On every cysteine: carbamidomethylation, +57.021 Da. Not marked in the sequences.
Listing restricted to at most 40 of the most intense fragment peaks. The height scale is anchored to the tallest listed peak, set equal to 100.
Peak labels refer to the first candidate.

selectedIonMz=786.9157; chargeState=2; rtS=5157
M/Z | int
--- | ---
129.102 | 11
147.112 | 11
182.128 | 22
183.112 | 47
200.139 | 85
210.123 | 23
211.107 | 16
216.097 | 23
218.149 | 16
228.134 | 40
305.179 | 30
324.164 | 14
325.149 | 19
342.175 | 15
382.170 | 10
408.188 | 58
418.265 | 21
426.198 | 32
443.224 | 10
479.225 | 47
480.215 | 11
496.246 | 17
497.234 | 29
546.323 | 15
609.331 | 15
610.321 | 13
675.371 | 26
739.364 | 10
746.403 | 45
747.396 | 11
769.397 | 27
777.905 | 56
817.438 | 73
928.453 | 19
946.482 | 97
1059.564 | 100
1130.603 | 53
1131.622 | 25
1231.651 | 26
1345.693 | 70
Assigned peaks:
m/z 147.112: y1 +K
m/z 218.149: y2 +A
m/z 305.179: y3 +S
m/z 418.265: y4 +L
m/z 546.323: y5 +Q
m/z 675.371: y6 +E
m/z 746.403: y7 +A
m/z 817.438: y8 +A
m/z 946.482: y9 +E
m/z 1059.564: y10 +L
m/z 1130.603: y11 +A
m/z 1231.651: y12 +T
m/z 1345.693: y13 +N
m/z 228.134: b2 +QV
m/z 342.175: b3 +N
m/z 443.224: b4 +T
m/z 129.102: y1-H2O
m/z 210.123: b2-H2O
m/z 211.107: b2-NH3
m/z 324.164: b3-H2O
m/z 325.149: b3-NH3
m/z 426.198: b4-NH3
m/z 496.246: b5-H2O
m/z 497.234: b5-NH3
m/z 609.331: b6-H2O
m/z 610.321: b6-NH3
m/z 739.364: b7-NH3
m/z 200.139: a2
m/z 777.905: parent-H2O²⁺
m/z 216.097: int(NT)
Candidates: {"QVNTALEAAEQLSAK": "99%"}
Backbone bonds with an ion: 13 of 14 | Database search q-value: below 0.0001 | Taxon: Bacillus atrophaeus | Neutral mass: 1571.817 Da | Stretches of unproven order: Q1-V2

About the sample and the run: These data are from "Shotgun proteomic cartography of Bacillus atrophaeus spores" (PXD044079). Sample origin: Bacillus atrophaeus ATCC 9372. Experimental condition: strain: ATCC 9372; material: spores; extract: SDS-PAGE single band, trypsin digest. For digestion, trypsin was used. The spectra were recorded on Q Exactive HF.